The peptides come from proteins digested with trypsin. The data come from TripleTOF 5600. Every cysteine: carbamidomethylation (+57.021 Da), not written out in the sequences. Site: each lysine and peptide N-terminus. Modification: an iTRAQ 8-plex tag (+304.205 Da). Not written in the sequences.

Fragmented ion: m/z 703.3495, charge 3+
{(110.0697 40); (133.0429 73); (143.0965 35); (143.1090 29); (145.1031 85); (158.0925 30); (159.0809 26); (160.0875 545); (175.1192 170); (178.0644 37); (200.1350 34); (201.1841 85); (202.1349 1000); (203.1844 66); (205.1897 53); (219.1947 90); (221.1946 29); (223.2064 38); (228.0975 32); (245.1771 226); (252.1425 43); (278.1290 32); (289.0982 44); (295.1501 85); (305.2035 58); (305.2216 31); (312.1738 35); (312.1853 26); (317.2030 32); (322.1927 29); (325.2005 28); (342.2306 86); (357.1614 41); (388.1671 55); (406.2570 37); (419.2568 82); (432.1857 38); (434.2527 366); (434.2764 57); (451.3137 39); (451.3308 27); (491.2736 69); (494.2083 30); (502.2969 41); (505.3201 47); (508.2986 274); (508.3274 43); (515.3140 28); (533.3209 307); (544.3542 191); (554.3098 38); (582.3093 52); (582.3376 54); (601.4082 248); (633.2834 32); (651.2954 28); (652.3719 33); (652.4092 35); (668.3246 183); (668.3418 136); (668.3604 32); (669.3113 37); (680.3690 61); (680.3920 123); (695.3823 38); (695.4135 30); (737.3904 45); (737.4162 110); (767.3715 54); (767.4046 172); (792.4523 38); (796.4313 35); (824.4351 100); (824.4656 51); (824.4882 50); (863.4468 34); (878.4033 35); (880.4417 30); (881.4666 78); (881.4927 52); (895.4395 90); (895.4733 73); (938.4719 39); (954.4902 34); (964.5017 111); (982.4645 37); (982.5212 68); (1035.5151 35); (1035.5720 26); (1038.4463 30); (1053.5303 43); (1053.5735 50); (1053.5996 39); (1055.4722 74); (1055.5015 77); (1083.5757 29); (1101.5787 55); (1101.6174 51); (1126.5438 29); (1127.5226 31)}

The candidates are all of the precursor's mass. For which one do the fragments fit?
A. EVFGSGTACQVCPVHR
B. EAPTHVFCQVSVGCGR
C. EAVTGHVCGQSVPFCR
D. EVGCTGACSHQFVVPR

The answer is EVFGSGTACQVCPVHR, option A. Count of matched b and y ions: 15 for A, 3 for B, 2 for C and 3 for D.

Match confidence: secure, 99%
Fragment annotation:
- 434.2527: b1
- 533.3209: b2
- 508.2986: y4
- 668.3246: y5
- 767.4046: y6
- 175.1192: y1
- 680.3920: b3
- 964.5017: b7-18
- 737.4162: b4
- 824.4351: b5
- 295.1501: y2-17
- 881.4666: b6
- 1055.5015: y8
- 133.0429: Imm-C(cam)
- 895.4733: y7
- 491.2736: y4-17
- 982.5212: b7
- 388.1671: int(CQV)
- 505.3201: a2
- 357.1614: int(VCP)
- 110.0697: Imm-H
- 406.2570: a1
- 312.1738: y2
- 652.4092: a3
- 863.4468: b6-18
- 158.0925: y1-17
- 1038.4463: y8-17
- 1126.5438: y9
- 515.3140: b2-18
- 651.2954: y5-17